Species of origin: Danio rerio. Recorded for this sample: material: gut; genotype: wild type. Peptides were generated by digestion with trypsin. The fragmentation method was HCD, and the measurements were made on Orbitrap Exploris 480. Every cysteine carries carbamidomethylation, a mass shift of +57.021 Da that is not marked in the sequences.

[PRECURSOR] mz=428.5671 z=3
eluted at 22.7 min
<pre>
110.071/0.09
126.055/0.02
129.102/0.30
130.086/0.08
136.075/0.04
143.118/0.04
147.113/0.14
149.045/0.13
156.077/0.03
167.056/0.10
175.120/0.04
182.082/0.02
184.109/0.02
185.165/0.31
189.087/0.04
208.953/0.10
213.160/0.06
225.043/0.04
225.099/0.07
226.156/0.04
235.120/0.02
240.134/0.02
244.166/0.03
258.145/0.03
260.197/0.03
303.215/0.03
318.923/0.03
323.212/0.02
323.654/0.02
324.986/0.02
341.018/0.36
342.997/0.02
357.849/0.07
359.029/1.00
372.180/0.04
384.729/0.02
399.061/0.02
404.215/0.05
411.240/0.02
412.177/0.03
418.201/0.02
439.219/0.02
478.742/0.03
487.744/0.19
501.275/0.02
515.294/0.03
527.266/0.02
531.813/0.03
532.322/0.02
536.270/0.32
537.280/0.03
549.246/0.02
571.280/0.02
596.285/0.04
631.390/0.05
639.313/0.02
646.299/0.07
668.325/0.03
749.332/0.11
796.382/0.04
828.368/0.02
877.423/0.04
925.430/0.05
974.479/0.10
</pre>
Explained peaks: 147.113 (y_1 +K), 404.215 (y_4 +GAE), 749.332 (y_7 +TED), 877.423 (y_8 +K), 439.219 (y_8²⁺), 974.479 (y_9 +P), 487.744 (y_9²⁺), 536.270 (y_10²⁺ +P), 357.849 (y_10³⁺), 213.160 (b_2 +VI), 129.102 (y_1-H2O), 130.086 (y_1-NH3), 258.145 (y_2-H2O), 478.742 (y_9-H2O²⁺), 527.266 (y_10-H2O²⁺), 185.165 (a_2), 668.325 (internal-PPKTED)
Likeliest peptide: VIPPKTEDGAEK (prob. 0.99)
Monoisotopic mass: 1282.6769 Da; Mass error: +2.0 ppm; Matched intensity: 38%; Backbone bonds with an ion: 6 of 11; Source protein: Hypoxia up-regulated protein 1 (hyou1, Q7ZUW2); Location: 922-933; Protein's organism: Danio rerio